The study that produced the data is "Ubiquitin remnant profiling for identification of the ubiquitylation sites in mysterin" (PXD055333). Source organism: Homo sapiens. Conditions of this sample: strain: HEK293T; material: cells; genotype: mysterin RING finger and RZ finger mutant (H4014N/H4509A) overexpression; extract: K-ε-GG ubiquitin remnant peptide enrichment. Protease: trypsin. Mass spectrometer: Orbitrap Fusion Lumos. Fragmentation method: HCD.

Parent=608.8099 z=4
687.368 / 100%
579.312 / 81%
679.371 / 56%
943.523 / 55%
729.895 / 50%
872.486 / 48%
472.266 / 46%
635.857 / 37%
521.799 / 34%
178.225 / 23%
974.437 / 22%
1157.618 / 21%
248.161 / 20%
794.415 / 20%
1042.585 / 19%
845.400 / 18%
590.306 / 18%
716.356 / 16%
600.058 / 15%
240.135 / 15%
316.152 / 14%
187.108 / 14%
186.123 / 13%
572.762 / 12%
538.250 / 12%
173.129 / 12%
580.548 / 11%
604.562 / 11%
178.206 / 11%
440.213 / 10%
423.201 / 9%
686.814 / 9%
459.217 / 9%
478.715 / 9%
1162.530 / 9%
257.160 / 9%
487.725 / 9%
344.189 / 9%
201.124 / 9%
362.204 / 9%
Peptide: KESK[GG]EEETSIDVAGKPNEVTK [75%]; or K[GG]ESKEEETSIDVAGKPNEVTK [20%]
Protein match: Monocarboxylate transporter 1 (SLC16A1, P53985); Organism: Homo sapiens; Precursor neutral mass: 2431.210 Da
Peaks accounted for for the leading candidate: y_2 +TK = 248.161, y_6 = 687.368, y_6^2 = 344.189, y_8 +GK = 872.486, y_9 +A = 943.523, y_9^2 = 472.266, y_10 +V = 1042.585, y_10^2 = 521.799, y_11 +D = 1157.618, y_11^2 = 579.312, y_12^2 +I = 635.857, y_13^2 +S = 679.371, y_14^2 +T = 729.895, y_15^2 +E = 794.415, b_5 = 716.356, b_6 +E = 845.400, b_6^2 = 423.201, b_7 +E = 974.437, b_7^2 = 487.725, b_8^2 +T = 538.250, b_9 +S = 1162.530, b_2-18 = 240.135, b_7-18^2 = 478.715, b_9-18^2 = 572.762, b_11-18^2 = 686.814, internal SI-28 = 173.129, internal GK = 186.123, internal SI = 201.124, internal AGK = 257.160, internal SID = 316.152, internal PNEV = 440.213, internal ESK[GG] = 459.217